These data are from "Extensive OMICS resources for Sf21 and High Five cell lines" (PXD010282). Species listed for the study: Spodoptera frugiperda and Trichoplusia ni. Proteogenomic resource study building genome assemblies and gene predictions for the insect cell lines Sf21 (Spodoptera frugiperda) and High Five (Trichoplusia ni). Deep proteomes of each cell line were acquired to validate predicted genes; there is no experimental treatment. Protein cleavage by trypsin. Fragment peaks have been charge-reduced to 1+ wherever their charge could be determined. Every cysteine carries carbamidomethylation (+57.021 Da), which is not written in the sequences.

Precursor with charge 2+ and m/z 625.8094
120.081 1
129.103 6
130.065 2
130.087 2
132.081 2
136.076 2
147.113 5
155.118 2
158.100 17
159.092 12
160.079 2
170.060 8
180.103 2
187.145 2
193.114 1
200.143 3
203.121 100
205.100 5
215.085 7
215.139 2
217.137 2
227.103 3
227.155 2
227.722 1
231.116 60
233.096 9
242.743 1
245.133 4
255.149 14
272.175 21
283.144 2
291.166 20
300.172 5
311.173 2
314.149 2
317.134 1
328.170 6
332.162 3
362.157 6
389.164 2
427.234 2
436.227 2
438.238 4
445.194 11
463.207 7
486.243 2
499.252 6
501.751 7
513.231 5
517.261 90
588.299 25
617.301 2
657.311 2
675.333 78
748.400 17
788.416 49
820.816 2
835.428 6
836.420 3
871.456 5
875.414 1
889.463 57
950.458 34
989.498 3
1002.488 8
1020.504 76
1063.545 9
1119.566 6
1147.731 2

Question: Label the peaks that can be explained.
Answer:
129.103 → y1-18
130.087 → y1-17
147.113 → y1
187.145 → internal-TL-28
203.121 → a2
205.100 → internal-MT-28
215.085 → internal-MT-18
215.139 → internal-TL
227.103 → internal-PE
231.116 → b2
233.096 → internal-MT
291.166 → y3
332.162 → internal-VMT
362.157 → b3
436.227 → y9-18^2
445.194 → b4-18
463.207 → b4
499.252 → y5-18
501.751 → y10-18^2
517.261 → y5
588.299 → y6
617.301 → parent-17^2
675.333 → y7
788.416 → y8
871.456 → y9-18
889.463 → y9
1002.488 → y10-18
1020.504 → y10
1119.566 → y11

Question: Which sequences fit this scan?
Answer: MVMTLSAPESGK, 99%

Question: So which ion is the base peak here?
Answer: The m/z 203.121 peak is a2, meaning the first 2 residues (MV), charge 1+, minus CO.

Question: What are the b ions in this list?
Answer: b2, b3 and b4.